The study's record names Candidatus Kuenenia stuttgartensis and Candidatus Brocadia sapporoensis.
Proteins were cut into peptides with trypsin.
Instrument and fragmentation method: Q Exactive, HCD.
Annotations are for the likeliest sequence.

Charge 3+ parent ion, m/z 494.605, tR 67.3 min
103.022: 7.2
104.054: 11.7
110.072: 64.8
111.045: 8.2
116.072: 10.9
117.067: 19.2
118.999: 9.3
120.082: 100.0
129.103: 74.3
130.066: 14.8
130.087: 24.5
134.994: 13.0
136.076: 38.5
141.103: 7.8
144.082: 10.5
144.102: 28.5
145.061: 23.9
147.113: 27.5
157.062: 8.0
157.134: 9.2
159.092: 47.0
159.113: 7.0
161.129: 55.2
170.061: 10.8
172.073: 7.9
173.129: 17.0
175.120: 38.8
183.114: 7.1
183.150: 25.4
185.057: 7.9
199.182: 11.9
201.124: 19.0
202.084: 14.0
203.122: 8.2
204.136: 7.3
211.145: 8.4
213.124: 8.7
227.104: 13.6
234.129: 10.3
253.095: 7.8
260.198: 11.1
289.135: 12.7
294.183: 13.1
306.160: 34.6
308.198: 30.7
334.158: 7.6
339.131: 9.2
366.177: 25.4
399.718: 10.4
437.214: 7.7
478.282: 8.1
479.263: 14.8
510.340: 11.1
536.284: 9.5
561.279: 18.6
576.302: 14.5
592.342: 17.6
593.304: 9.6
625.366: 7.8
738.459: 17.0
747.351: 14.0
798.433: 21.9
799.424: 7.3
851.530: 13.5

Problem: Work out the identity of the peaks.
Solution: 147.113 y1 +K, 260.198 y2 +I, 510.340 y4 +HL, 625.366 y5 +D, 738.459 y6 +L, 851.530 y7 +I, 145.061 b2 +SG, 202.084 b3 +G, 129.103 y1-H2O, 130.087 y1-NH3, 117.067 a2, 110.072 immonium H

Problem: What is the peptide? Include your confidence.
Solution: SGGNSDIILDHLIK - 99%

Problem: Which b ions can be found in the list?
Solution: b2 and b3.